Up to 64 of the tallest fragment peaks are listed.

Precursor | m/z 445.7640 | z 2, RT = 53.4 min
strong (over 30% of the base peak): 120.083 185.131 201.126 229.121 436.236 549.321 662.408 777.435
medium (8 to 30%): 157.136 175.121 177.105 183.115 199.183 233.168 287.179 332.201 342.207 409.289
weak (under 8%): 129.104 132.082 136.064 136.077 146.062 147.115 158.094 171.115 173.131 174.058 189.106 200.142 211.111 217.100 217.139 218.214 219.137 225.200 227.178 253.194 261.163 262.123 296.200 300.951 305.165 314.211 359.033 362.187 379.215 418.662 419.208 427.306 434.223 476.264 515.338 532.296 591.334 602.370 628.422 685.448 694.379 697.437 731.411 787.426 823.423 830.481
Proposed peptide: LDLIGGFR (high)
Explained intensity: 65%; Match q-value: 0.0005; Protein: M42 family metallopeptidase (RAK27_07515, A0AAW9K5J0); Measured neutral mass: 889.513 Da; Order not fixed by the main ion series: G6-F7
Fragment ions: 436.236 = y4, 120.083 = Imm-F, 549.321 = y5, 662.408 = y6, 229.121 = b2, 777.435 = y7, 201.126 = a2, 342.207 = b3, 199.183 = int LI-CO, 175.121 = y1, 419.208 = y4-NH3, 379.215 = y3, 227.178 = int LI, 262.123 = int GGF, 305.165 = y2-NH3, 314.211 = a3, 158.094 = y1-NH3, 362.187 = y3-NH3, 532.296 = y5-NH3, 211.111 = b2-H2O, 171.115 = int IG

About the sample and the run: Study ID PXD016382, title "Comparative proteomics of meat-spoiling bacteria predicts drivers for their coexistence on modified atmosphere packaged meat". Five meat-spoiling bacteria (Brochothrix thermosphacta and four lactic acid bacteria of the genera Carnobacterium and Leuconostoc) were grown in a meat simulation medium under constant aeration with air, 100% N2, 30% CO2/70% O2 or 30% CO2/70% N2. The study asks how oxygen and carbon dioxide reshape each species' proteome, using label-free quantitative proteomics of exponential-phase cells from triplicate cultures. Sample details: material: bacterial cells; medium: meat simulation medium; time: exponential growth phase. Proteins were cut into peptides with trypsin. Acquisition details: instrument Q Exactive HF-X, fragmentation HCD.